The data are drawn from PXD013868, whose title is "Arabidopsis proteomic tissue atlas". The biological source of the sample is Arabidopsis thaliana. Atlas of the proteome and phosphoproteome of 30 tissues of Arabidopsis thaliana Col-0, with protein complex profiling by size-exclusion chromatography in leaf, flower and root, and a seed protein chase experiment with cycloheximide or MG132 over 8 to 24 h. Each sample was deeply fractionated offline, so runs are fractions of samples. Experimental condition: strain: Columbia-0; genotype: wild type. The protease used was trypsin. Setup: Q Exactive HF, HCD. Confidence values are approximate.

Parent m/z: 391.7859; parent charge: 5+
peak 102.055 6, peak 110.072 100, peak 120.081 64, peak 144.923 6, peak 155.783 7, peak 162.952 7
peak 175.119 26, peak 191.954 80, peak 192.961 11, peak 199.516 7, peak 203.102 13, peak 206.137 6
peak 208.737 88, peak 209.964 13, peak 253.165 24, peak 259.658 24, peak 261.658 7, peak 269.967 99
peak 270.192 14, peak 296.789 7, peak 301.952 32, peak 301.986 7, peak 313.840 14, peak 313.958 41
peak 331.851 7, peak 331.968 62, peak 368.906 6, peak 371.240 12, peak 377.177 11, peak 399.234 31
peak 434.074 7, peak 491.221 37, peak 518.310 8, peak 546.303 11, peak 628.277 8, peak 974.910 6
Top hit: LREFATEDHEVHNSDR 90%
PTMs: none
Elemental formula: C81H123N27O30
Monoisotopic mass: 1953.8929 Da
Matched intensity: 39%
Measured neutral mass: 1953.893 Da
Order taken from the database: L1-R2, A5-V11, S14-D15
Peak identities: 102.055 (E immonium); 110.072 (H immonium); 120.081 (F immonium); 175.119 (y1); 253.165 (b2-NH3); 270.192 (b2); 371.240 (a3); 377.177 (y3); 399.234 (b3); 491.221 (y4); 518.310 (a4); 546.303 (b4); 628.277 (y5)